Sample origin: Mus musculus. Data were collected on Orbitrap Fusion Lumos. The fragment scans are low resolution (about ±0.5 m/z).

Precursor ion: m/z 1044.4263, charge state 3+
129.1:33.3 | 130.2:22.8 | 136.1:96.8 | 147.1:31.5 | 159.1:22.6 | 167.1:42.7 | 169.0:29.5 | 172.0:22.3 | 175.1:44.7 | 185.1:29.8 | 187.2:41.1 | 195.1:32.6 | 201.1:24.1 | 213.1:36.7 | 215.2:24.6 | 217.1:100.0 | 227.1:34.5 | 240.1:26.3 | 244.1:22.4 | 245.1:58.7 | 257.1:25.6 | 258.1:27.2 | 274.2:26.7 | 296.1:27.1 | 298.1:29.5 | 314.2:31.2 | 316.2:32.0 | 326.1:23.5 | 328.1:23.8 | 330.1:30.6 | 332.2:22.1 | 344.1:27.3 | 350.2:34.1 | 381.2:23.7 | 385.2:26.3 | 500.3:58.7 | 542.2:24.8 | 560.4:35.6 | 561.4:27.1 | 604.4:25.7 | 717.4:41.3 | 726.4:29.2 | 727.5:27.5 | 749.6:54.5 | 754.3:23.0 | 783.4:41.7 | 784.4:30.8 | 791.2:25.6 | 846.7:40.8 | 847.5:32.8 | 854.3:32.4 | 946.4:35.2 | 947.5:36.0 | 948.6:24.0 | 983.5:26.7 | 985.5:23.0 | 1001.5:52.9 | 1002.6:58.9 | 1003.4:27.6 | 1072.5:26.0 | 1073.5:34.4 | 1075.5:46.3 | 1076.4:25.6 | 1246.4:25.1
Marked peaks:
175.1: y1
217.1: a2
227.1: b2-H2O
245.1: b2
298.1: b3-H2O
316.2: b3
604.4: y5
717.4: y6
754.3: y13^2+
846.7: y7
947.5: y8
948.6: y8 isotope
1073.5: y18^2+
1075.5: y9
1076.4: y9 isotope
Top hit: MLAES(+79.97)DDSGDEES(+79.97)VSQTDKTELQSTLR
Match probability: 25%
Other candidates: MLAESDDS(+79.97)GDEES(+79.97)VSQTDKTELQSTLR (20%); MLAES(+79.97)DDSGDEESVS(+79.97)QTDKTELQSTLR (15%); MLAESDDS(+79.97)GDEESVS(+79.97)QTDKTELQSTLR (10%)